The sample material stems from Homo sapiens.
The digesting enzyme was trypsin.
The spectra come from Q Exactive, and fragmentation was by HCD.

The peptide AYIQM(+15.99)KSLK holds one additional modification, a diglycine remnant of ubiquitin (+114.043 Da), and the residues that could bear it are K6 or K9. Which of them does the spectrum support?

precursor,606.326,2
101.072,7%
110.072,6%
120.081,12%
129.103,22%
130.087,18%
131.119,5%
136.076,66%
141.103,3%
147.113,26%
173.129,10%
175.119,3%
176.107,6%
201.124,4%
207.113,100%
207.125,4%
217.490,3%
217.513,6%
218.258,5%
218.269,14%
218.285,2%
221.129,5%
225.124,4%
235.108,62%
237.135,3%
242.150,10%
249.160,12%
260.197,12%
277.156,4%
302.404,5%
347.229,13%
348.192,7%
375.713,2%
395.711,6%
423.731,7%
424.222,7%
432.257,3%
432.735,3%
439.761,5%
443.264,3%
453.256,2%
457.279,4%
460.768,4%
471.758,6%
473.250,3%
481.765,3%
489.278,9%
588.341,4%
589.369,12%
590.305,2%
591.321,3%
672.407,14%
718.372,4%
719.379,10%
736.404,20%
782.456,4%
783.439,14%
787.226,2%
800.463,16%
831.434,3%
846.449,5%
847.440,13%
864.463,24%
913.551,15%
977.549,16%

The peptide is AYIQM(+15.99)K(+114.04)SLK; the site is K6. K6 accounts for y1 at 147.113, y2 at 260.197 and y3 at 347.229, which K9 cannot do.

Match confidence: secure, 99%
What each peak is: y1 +K 147.11 | y2 +L 260.20 | y3 +S 347.23 | y4 +K(+114.04) 589.37 | y5 +M(+15.99) 736.40 | y6 +Q 864.46 | y6++ 432.74 | y7 +I 977.55 | y7++ 489.28 | b2 +AY 235.11 | b3 +I 348.19 | y1-H2O 129.10 | y1-NH3 130.09 | y5-CH4SO 672.41 | y5-NH3 719.38 | y6-CH4SO 800.46 | y6-H2O 846.45 | y6-NH3 847.44 | y6-H2O++ 423.73 | y6-NH3++ 424.22 | y7-CH4SO 913.55 | y7-CH4SO++ 457.28 | a2 207.11 | SL-CO internal 173.13 | SL internal 201.12 | IQ internal 242.15 | YI-CO internal 249.16 | YI internal 277.16 | K(+114.04)SL internal 443.26 | Imm-Q 101.07 | Imm-Y 136.08